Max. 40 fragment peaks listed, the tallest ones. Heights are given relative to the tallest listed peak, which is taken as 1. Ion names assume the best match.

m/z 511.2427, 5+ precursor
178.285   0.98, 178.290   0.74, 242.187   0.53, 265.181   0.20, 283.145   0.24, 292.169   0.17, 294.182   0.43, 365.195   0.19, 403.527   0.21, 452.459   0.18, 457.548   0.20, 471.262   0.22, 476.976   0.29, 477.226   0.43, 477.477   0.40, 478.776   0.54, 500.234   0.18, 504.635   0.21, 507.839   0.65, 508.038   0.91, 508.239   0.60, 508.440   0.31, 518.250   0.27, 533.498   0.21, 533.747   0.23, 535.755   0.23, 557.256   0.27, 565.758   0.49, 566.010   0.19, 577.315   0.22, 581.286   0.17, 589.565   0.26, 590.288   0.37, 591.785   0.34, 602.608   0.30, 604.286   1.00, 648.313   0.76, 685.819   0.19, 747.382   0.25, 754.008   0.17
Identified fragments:
* 294.182 = y2
* 365.195 = b3
* 457.548 = b12+++
* 507.839 = precursor-NH3^5
* 508.038 = precursor-NH3^5 M+1
* 508.239 = precursor-NH3^5 M+2
* 508.440 = precursor-NH3^5 M+3
* 518.250 = y8++
* 535.755 = b10++
* 591.785 = y9++
* 602.608 = y14+++
* 604.286 = b11++
* 648.313 = b6
* 685.819 = b12++
* 747.382 = b7
Peptide call: (-17.03)-QPRPGEVHGEHYFFVNHDEFK, probability 0.90
Mods: cyclisation to pyroglutamate on the N-terminus | Chemical formula: C118H158N32O33 | Monoisotopic mass: 2551.1669 Da | Bond coverage: 8 of 20 | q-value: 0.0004 | Source protein: Guanylate kinase (gmk, Q8XD88) | Protein positions: 43-63 | Species: Escherichia coli | Residues the ladder does not order: Q1-R3, P4-E6, H8-E10, F14-E19, F20-K21

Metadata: Organism: Escherichia coli. Sample conditions: fraction: peptide SEC fraction 8. Digestion enzyme: trypsin. Precursors were fragmented using HCD; instrument: Orbitrap Fusion Lumos.